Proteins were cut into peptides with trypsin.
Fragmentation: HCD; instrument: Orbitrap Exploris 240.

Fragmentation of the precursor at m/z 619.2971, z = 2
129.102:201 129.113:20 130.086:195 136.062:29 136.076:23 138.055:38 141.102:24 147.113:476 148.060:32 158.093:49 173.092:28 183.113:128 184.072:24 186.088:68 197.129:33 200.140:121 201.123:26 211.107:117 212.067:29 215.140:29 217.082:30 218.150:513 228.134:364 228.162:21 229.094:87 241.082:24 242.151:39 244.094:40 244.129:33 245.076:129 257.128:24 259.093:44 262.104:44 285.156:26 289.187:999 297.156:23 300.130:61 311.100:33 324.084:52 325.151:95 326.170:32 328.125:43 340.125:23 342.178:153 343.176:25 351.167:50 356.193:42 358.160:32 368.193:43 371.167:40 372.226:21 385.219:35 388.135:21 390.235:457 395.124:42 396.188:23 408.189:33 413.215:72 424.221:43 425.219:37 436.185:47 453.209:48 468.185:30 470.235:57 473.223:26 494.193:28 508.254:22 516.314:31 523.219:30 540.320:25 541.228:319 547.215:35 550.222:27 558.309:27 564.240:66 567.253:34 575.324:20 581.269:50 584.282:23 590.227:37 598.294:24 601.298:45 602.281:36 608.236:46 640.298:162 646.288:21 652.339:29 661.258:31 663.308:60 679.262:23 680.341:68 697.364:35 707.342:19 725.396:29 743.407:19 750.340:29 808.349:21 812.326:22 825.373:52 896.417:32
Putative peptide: LNNAGQVC[Trioxidation]TAAK (90%)
PTMs: trioxidation on C8
Calculated monoisotopic mass: 1236.5769 Da
Matched intensity: 72%
Backbone bonds with an ion: 10 of 11
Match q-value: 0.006
Marked peaks: y1-H2O 129.10 | y1-NH3 130.09 | y1 147.11 | int. NA-CO 158.09 | int. TA 173.09 | int. NA 186.09 | a2 200.14 | y2-NH3 201.12 | b2-NH3 211.11 | y2 218.15 | b2 228.13 | int. NN 229.09 | int. TAA 244.13 | int. GQV 285.16 | y3 289.19 | int. NNA 300.13 | int. C[Trioxidation]TA 324.08 | b3-NH3 325.15 | b3 342.18 | int. AGQV 356.19 | int. NAGQ 371.17 | y4-H2O 372.23 | a4 385.22 | y4 390.24 | int. C[Trioxidation]TAA 395.12 | b4-NH3 396.19 | b4 413.22 | b5-NH3 453.21 | b5 470.24 | y5-H2O 523.22 | y5 541.23 | b6-NH3 581.27 | b6 598.29 | y6 640.30 | b7-NH3 680.34 | b7 697.36 | y7-H2O 750.34 | y8-NH3 808.35 | y8 825.37 | y9 896.42